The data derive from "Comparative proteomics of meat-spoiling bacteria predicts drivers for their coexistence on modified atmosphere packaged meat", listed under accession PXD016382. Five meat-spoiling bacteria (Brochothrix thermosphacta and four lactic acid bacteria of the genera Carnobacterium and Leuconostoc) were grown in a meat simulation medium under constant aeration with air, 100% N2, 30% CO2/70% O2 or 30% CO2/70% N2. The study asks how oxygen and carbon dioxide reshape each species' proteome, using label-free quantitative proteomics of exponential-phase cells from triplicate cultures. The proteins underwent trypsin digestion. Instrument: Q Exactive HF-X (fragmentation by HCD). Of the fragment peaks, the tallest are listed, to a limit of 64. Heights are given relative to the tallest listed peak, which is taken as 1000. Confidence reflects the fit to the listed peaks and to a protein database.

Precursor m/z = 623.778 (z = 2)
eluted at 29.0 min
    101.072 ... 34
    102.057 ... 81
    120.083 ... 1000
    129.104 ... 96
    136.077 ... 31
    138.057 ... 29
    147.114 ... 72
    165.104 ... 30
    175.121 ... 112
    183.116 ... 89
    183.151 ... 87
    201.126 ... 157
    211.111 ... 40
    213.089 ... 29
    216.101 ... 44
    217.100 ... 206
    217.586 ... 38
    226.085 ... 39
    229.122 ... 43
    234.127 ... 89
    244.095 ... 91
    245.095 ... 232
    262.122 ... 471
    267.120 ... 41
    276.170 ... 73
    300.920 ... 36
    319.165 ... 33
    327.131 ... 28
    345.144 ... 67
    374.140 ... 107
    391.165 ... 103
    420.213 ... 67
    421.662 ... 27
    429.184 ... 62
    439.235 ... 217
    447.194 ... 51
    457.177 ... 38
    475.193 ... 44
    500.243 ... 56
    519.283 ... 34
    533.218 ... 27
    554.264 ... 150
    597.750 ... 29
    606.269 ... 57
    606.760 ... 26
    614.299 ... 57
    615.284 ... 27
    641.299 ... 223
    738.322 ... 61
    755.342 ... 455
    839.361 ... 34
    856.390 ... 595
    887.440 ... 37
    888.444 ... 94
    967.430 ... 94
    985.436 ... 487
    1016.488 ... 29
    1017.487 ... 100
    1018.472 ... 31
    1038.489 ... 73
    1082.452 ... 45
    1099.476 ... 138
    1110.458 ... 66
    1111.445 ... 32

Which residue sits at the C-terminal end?
Arginine, R.

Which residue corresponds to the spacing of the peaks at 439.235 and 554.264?
The difference is 115.029, which corresponds to aspartate (D), residue mass 115.027.

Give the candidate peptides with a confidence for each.
FNETNSDYTR - 0.99

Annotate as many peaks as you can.
102.057 is Imm-E | 120.083 is Imm-F | 136.077 is Imm-Y | 175.121 is y1 | 216.101 is internal-TN | 226.085 is internal-NE-H2O | 234.127 is a2 | 244.095 is internal-NE | 245.095 is b2-NH3 | 262.122 is b2 | 276.170 is y2 | 327.131 is internal-NET-H2O | 345.144 is internal-NET | 374.140 is b3-NH3 | 391.165 is b3 | 439.235 is y3 | 475.193 is b4-NH3 | 554.264 is y4 | 641.299 is y5 | 755.342 is y6 | 839.361 is y7-NH3 | 856.390 is y7 | 967.430 is y8-H2O | 985.436 is y8 | 1082.452 is y9-NH3 | 1099.476 is y9